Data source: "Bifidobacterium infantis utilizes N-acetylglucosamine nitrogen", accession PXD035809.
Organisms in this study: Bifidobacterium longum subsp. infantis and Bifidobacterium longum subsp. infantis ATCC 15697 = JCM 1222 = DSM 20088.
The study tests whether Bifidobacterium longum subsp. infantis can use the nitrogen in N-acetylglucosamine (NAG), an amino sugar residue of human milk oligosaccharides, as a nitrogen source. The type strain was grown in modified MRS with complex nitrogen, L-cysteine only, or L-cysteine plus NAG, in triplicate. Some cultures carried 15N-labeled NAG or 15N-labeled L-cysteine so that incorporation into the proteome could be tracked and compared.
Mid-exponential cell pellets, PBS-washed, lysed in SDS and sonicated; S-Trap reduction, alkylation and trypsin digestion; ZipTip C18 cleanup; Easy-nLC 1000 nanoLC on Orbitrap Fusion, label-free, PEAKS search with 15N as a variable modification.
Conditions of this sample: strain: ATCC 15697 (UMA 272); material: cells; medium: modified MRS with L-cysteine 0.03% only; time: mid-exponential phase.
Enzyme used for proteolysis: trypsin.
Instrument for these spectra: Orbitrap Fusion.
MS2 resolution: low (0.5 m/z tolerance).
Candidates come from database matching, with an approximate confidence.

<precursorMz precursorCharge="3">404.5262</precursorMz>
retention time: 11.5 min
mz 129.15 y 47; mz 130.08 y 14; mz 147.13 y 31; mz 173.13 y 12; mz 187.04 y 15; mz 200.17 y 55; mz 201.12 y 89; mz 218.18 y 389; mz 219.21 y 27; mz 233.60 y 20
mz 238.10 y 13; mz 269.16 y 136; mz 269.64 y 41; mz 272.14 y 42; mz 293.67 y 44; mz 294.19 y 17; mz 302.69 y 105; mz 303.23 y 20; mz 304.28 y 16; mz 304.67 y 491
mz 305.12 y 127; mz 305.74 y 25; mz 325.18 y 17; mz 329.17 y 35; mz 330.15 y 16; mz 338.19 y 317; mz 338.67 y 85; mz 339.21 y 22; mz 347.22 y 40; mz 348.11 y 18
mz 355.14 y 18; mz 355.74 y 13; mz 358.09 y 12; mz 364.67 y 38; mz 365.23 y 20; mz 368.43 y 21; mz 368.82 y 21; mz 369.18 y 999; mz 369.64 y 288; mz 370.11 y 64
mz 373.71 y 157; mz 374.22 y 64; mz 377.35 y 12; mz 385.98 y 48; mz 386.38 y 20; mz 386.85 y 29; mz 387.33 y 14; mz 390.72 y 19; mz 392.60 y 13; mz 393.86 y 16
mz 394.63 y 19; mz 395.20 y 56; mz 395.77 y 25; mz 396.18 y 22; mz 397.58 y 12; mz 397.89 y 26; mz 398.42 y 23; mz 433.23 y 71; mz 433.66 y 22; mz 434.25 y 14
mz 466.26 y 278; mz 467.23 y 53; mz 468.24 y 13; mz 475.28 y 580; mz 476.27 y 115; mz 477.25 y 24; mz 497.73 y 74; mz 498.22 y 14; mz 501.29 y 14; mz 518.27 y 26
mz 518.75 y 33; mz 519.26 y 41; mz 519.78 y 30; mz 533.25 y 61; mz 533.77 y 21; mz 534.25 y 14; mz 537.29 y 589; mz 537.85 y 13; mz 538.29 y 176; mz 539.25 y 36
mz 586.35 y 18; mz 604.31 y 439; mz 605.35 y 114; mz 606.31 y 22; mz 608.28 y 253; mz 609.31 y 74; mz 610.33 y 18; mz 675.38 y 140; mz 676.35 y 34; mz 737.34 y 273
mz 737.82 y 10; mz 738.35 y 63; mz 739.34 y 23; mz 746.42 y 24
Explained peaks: 129.15 = y1-H2O, 147.13 = y1, 200.17 = y2-H2O, 201.12 = y2-NH3, 218.18 = y2, 269.16 = b6^2+, 302.69 = y6^2+, 304.67 = b7^2+, 338.19 = y7^2+, 347.22 = y3, 369.18 = b8^2+, 373.71 = y8^2+, 395.20 = b4, 433.23 = b10^2+, 466.26 = b5, 467.23 = b5 isotope, 475.28 = y5, 476.27 = y5 isotope, 497.73 = b11^2+, 519.26 = b6-H2O, 533.25 = b12^2+, 537.29 = b6, 604.31 = y6, 605.35 = y6 isotope, 608.28 = b7, 609.31 = b7 isotope, 675.38 = y7, 676.35 = y7 isotope, 737.34 = b8, 746.42 = y8
Putative peptide: HGEAAAAEAGEAK
Confidence in the match: very strong, 99%
Modified residues: none | Calculated mass: 1210.5578 Da | Precursor mass error: -0.9 ppm | Intensity explained: 75% | Backbone bonds with an ion: 8 of 12 | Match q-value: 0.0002 | Precursor neutral mass: 1210.557 Da | Residues the ladder does not order: H1-A4, A9-G10